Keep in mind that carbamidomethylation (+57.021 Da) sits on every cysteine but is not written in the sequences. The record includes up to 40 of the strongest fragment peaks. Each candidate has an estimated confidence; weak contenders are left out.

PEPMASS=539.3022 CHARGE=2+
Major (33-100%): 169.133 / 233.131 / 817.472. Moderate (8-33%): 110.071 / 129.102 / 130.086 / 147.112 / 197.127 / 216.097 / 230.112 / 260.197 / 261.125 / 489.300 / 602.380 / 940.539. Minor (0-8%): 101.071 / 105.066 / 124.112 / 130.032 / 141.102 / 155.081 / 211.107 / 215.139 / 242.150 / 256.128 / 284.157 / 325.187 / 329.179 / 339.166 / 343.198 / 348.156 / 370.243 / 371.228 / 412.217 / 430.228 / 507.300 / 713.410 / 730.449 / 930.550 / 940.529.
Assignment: M[Oxidation]LSQLTQIK (99%)
PTMs: oxidation on M1
Chemical formula: C46H84N12O15S
Precursor mass error: -0.1 ppm
Share of listed intensity explained: 78%
Bonds covered: 7 of 8
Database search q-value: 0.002
Neutral mass: 1076.590 Da
Stretches of unproven order: T6-Q7
Assigned peaks: y1+ 147.11, y2+ 260.20, y4+ 489.30, y5+ 602.38, y6+ 730.45, y7+ 817.47, y8+ 930.55, b2+ 261.13, b3+ 348.16, y1-H2O+ 129.10, y1-NH3+ 130.09, y3-H2O+ 370.24, y3-NH3+ 371.23, y6-NH3+ 713.41, b2-CH4SO+ 197.13, b3-CH4SO+ 284.16, b4-CH4SO+ 412.22, a2+ 233.13, precursor-CH4SO++ 507.30, int(LT) 215.14, int(SQ) 216.10, int(TQ) 230.11, int(QL) 242.15, int(QLT-H2O) 325.19, int(LSQ) 329.18, int(QLT) 343.20, int(SQLT) 430.23, immonium Q 101.07

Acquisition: enzyme=trypsin. Spectra were acquired on Q Exactive. Processing: isotope clusters collapsed and converted to charge 1; other peaks left as measured.